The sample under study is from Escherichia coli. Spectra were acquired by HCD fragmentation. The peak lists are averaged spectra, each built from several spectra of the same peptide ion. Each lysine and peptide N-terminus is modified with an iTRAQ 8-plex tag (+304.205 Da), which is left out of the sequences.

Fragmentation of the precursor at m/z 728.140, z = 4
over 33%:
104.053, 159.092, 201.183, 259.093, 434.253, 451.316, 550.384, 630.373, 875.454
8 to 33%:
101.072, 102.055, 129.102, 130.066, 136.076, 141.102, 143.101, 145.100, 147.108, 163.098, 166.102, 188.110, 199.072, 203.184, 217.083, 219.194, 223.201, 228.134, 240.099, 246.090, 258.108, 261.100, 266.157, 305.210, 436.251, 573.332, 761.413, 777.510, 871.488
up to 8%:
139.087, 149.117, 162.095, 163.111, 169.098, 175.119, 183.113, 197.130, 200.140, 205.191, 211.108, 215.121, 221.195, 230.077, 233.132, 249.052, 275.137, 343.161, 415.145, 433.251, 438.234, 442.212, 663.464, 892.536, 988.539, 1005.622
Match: EPVMNLSESEVQEQLDNLVK
Match probability: 99%
Competing matches: n/a
Molecular formula: C111[13C]14H209N31[15N]2O43S; Matched intensity: 46%; Source protein: UPF0502 protein YceH (yceH, P29217); Residues: 45-64; Order not shown by the fragments: P2-V3, S7-Q14
Peak assignments:
101.07,Q immonium
102.06,E immonium
104.05,M immonium
305.21,whole tag
343.16,int(LDN)
434.25,b1
442.21,int(PVMN)
451.32,y1
550.38,y2
630.37,b3
663.46,y3
761.41,b4
777.51,y4
875.45,b5
892.54,y5
988.54,b6
1005.62,y6